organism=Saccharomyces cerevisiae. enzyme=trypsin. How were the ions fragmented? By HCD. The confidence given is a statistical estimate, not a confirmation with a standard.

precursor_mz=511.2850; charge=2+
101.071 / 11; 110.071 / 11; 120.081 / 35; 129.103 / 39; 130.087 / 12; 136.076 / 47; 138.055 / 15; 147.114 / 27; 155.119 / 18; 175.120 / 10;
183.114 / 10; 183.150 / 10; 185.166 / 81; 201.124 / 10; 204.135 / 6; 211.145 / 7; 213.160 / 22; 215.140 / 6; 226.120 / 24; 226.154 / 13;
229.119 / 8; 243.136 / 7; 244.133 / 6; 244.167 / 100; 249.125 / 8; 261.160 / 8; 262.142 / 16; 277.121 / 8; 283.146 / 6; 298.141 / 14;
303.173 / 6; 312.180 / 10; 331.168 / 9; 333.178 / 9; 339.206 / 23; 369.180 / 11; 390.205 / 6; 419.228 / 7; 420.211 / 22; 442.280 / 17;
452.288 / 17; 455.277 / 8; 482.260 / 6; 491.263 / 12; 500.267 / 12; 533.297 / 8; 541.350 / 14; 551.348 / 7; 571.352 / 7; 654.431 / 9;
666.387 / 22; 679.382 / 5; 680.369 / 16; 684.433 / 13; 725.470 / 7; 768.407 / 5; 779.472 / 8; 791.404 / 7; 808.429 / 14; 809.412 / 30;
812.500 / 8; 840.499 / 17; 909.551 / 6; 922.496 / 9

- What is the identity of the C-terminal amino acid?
  Residue: lysine (K).

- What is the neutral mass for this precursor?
  1020.555 Da. Working: subtract the proton mass 1.00728 from the m/z, then multiply by 2.

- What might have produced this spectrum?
  VIEFLSAN(+0.98)K
Estimated confidence: very strong, 98%
Close rivals: none

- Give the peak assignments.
  147.114 (y1 +K); 262.142 (y2 +N(+0.98)); 333.178 (y3 +A); 420.211 (y4 +S); 533.297 (y5 +L); 680.369 (y6 +F); 809.412 (y7 +E); 922.496 (y8 +I); 213.160 (b2 +VI); 129.103 (y1-H2O); 130.087 (y1-NH3); 244.133 (y2-H2O); 791.404 (y7-H2O); 185.166 (a2); 390.205 (internal-IEF); 120.081 (imm F)

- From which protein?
  Heat shock protein 60, mitochondrial (HSP60, P19882), residues 148 to 156.

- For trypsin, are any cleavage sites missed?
  No missed cleavages.

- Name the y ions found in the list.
  y1, y2, y3, y4, y5, y6, y7 and y8.

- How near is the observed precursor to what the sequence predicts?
  With a calculated m/z of 511.2819, the error comes to +6.1 ppm.